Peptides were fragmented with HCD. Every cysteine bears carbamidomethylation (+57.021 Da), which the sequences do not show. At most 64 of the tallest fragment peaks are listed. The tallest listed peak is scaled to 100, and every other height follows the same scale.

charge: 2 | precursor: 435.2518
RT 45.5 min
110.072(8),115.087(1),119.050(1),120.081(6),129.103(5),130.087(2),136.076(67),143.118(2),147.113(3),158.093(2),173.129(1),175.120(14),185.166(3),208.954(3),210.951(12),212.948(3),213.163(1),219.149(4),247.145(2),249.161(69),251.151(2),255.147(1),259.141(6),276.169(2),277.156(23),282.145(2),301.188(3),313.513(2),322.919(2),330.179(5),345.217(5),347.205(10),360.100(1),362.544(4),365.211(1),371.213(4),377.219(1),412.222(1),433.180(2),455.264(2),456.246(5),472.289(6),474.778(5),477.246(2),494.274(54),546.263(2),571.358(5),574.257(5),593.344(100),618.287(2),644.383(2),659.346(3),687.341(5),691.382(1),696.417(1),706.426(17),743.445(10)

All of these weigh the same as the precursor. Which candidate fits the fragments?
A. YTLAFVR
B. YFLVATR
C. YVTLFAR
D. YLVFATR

Best fit: D

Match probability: 99%
Explained peaks: {"120.081": "imm. F", "136.076": "imm. Y", "158.093": "y1-NH3", "175.120": "y1", "185.166": "internal LV-CO", "213.163": "internal LV", "219.149": "internal VF-CO", "247.145": "internal VF", "249.161": "a2", "276.169": "y2", "277.156": "b2", "330.179": "y3-NH3", "347.205": "y3", "477.246": "y4-NH3", "494.274": "y4", "593.344": "y5", "706.426": "y6"}